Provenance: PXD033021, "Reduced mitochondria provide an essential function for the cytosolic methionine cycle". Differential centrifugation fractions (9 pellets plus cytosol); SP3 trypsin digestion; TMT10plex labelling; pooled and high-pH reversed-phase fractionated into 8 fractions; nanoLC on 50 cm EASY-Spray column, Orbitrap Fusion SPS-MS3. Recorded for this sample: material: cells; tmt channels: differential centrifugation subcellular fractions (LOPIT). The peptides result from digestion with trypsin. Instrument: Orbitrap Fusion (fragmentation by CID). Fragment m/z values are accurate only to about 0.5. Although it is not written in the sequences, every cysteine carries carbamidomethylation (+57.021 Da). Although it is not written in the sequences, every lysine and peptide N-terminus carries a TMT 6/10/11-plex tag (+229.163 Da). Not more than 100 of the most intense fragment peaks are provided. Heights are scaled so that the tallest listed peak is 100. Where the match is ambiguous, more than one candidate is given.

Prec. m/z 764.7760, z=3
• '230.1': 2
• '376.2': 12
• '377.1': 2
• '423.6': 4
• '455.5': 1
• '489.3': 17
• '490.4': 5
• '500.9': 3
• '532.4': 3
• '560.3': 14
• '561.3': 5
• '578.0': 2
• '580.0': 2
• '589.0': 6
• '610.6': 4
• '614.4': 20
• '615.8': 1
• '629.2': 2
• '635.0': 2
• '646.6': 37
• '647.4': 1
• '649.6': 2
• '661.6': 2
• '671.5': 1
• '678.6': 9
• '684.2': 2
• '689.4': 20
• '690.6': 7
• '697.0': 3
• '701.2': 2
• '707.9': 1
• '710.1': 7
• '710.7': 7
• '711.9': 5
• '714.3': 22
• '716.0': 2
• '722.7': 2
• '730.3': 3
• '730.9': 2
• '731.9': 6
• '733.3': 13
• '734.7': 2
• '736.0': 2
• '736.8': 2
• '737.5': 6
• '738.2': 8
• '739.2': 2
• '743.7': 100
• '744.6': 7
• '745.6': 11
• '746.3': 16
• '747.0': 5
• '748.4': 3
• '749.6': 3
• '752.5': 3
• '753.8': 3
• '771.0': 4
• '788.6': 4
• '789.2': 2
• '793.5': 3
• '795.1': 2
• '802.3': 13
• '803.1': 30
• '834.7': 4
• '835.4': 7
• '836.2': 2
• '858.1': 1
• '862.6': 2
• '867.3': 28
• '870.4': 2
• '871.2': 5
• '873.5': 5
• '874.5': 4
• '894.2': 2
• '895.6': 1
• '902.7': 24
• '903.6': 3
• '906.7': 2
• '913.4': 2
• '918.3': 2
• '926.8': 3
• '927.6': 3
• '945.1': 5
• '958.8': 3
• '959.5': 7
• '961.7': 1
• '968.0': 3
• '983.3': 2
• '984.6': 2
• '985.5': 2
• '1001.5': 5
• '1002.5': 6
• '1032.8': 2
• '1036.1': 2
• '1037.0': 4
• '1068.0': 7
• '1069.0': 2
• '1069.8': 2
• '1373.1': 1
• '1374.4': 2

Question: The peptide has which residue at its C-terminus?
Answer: Residue: lysine (K).

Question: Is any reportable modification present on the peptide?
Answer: Yes, record oxidation on M5.

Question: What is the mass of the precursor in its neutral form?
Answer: 2291.306 Da = 3 × (m/z − 1.00728).

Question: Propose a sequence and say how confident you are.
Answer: EKEAM(+15.99)LDQALEAIK (high)

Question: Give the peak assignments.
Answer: 376.2: y1 | 489.3: y2 | 560.3: y3 | 689.4: y4 | 873.5: y6 | 1001.5: y7 | 646.6: b7++ | 746.3: b9++ | 867.3: b11++ | 902.7: b12++ | 802.3: b10++ or y5 | 377.1: y1 isotope | 490.4: y2 isotope | 561.3: y3 isotope

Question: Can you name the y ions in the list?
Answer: y1, y2, y3, y4, y6 and y7.

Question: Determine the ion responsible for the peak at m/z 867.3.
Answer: Peak m/z 867.3 -> b11++: the first 11 residues (EKEAMLDQALE), charge 2+.

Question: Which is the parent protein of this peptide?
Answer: L-type lectin-like domain-containing protein (PAPYR_3401, A0ABQ8URN2), residues 298 to 311.